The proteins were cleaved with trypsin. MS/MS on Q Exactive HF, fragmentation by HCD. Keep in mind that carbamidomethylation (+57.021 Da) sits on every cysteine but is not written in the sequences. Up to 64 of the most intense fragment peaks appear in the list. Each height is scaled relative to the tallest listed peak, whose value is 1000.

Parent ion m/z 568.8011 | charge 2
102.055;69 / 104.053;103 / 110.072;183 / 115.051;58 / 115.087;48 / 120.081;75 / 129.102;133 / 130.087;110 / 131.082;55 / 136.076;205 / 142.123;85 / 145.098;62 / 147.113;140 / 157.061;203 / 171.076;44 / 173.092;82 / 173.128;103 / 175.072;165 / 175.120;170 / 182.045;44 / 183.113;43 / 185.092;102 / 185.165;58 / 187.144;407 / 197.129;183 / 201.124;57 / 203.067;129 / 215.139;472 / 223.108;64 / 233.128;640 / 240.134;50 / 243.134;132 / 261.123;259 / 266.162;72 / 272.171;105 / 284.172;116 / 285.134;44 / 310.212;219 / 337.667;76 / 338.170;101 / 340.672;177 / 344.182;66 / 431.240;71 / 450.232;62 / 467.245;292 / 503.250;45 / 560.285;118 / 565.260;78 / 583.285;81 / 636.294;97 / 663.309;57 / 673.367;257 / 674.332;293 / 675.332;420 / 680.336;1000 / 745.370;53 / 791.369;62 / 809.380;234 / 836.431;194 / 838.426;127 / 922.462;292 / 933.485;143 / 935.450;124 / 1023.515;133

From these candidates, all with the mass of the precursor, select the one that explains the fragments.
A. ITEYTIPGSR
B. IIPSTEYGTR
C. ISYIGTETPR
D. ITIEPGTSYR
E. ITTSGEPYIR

D fits best. Count of matched b and y ions: 5 for A, 2 for B, 4 for C, 8 for D and 4 for E.

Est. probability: 99%
Fragment ions: 102.06 is imm(E) | 136.08 is imm(Y) | 175.12 is y1 | 187.14 is a2 | 197.13 is b2-18 | 215.14 is b2 | 310.21 is b3-18 | 340.67 is y6^2 | 344.18 is int TIE | 503.25 is y9-18^2 | 560.29 is parent-17^2 | 583.29 is y5 | 663.31 is y6-17 | 680.34 is y6 | 791.37 is y7-18 | 809.38 is y7 | 922.46 is y8 | 1023.52 is y9